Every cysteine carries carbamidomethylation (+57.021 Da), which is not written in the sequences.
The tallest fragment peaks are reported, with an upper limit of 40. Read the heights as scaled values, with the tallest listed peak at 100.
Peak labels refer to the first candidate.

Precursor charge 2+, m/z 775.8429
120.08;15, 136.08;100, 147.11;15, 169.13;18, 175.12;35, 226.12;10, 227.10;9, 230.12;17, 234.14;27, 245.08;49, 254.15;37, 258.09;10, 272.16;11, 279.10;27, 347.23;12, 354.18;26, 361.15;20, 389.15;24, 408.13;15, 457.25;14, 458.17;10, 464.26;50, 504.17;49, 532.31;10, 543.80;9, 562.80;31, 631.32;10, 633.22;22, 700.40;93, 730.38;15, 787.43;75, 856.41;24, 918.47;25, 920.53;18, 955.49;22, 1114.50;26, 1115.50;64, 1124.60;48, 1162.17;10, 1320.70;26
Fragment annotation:
m/z 147.11: y1 +K
m/z 234.14: y2 +S
m/z 347.23: y3 +I
m/z 532.31: y5 +GQ
m/z 700.40: y7 +PA
m/z 787.43: y8 +S
m/z 918.47: y9 +M
m/z 389.15: b3 +[Gln->pyro-Glu]-QNY
m/z 504.17: b4 +D
m/z 633.22: b5 +E
m/z 361.15: a3
m/z 226.12: internal-PAG
m/z 245.08: internal-DE
m/z 279.10: internal-YD
m/z 354.18: internal-PAGQ
m/z 136.08: Y immonium
Top candidate: [Gln->pyro-Glu]-QNYDEMSPAGQISK - almost certain
Modifications: cyclisation to pyroglutamate on the N-terminus
Error: -0.4 ppm
Share of listed intensity explained: 52%
Cleavages seen: 9 of 13
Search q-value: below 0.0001
Order taken from the database: Q1-Y3, P8-A9, G10-Q11

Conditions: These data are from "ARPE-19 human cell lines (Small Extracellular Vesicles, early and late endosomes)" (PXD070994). The sample comes from Homo sapiens. Recorded for this sample: strain: ARPE-19; material: late endosomes; genotype: wild type. Proteolytic enzyme: trypsin. Instrument | Q Exactive HF.